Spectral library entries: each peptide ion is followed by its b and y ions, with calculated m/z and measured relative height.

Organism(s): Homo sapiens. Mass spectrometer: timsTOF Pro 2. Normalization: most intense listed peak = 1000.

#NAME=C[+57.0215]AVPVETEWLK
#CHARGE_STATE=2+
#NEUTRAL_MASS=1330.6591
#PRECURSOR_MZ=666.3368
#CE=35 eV
# mass	relative abundance	ion
232.075	586	b2
331.143	469	b3
575.319	414	y4
676.366	1000	y5
757.355	290	b7
805.409	378	y6
904.477	368	y7
1001.530	967	y8
1100.599	260	y9
1171.636	326	y10

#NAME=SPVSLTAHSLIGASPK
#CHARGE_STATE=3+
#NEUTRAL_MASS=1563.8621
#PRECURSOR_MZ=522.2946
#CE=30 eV
# mass	relative abundance	ion
244.166	386	y2
284.160	452	b3
331.198	410	y3
397.214	590	b8++
440.730	506	b9++
455.261	365	y9++
459.256	359	y5
541.304	581	y11++
572.340	722	y6
597.846	677	y12++
641.362	533	y13++
656.361	263	b7
685.424	455	y7
690.896	1000	y14++
739.422	437	y15++
772.456	347	y8
909.515	305	y9
980.552	132	y10
1081.600	410	y11

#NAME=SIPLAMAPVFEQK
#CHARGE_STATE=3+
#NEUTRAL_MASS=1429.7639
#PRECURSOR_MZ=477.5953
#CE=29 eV
# mass	relative abundance	ion
275.171	1000	y2
551.282	533	y4
650.351	485	y5
672.373	358	y12++
747.404	594	y6
781.428	648	b8
818.441	563	y7
1020.518	533	y9